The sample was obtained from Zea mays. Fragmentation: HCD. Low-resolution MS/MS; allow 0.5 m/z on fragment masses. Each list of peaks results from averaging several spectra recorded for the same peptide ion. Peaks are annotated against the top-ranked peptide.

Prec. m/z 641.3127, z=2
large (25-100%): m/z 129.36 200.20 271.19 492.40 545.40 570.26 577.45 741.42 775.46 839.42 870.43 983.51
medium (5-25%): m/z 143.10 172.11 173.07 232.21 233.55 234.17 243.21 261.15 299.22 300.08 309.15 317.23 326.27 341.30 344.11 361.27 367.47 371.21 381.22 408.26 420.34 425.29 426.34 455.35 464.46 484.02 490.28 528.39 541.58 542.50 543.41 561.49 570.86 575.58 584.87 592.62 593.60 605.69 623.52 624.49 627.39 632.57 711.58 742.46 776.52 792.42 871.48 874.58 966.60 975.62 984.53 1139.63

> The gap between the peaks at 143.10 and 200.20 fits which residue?
Here the gap is 57.10, a match for glycine (G) with its residue mass of 57.02.

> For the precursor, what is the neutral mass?
Applying (m/z − 1.00728) × 2 yields 1280.611 Da.

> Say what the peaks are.
m/z 232.21: y2 +GR
m/z 361.27: y3 +E
m/z 490.28: y4 +E
m/z 627.39: y5 +H
m/z 741.42: y6 +N
m/z 371.21: y6++
m/z 870.43: y7 +E
m/z 983.51: y8 +L
m/z 492.40: y8++
m/z 1139.63: y10 +GV
m/z 143.10: b2 +AA
m/z 200.20: b3 +G
m/z 299.22: b4 +V
m/z 792.42: b8
m/z 775.46: b8-NH3
m/z 172.11: a3
m/z 271.19: a4
m/z 632.57: precursor-H2O++
m/z 742.46: y6 13C
m/z 776.52: b8-NH3 13C
m/z 871.48: y7 13C
m/z 984.53: y8 13C

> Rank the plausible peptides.
AAGVLENHEEGR
Conf.: near certain, 99%
Alternatives: none

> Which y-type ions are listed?
y2, y3, y4, y5, y6, y7, y8 and y10.

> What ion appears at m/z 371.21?
The ion at m/z 371.21 is y6++, corresponding to the last 6 residues (NHEEGR), charge 2+.

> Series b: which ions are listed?
b2, b3, b4 and b8.